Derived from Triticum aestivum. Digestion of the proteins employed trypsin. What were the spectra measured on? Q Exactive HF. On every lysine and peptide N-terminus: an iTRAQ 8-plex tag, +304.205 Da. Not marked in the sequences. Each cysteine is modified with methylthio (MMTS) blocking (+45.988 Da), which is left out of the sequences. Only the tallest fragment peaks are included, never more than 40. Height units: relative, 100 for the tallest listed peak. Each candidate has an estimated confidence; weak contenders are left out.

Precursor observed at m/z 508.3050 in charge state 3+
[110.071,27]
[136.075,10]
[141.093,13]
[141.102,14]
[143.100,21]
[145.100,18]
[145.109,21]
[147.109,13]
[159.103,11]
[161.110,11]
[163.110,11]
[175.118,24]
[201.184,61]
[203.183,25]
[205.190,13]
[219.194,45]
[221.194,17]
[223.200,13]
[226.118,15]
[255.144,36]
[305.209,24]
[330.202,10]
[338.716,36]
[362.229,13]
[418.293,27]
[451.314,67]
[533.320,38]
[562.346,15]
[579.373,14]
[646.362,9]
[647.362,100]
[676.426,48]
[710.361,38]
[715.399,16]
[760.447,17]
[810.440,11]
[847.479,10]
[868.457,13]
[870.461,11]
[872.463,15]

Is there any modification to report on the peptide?
Nope.

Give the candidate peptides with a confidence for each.
LDNLSPQK (confidence 99%)

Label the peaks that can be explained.
226.12	int. PQ
305.21	tag ion
330.20	y3-NH3++
338.72	y3++
418.29	b1+
451.31	y1+
533.32	b2+
562.35	y2-NH3+
579.37	y2+
647.36	b3+
676.43	y3+
760.45	b4+
847.48	b5+

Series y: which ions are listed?
y1, y2 and y3.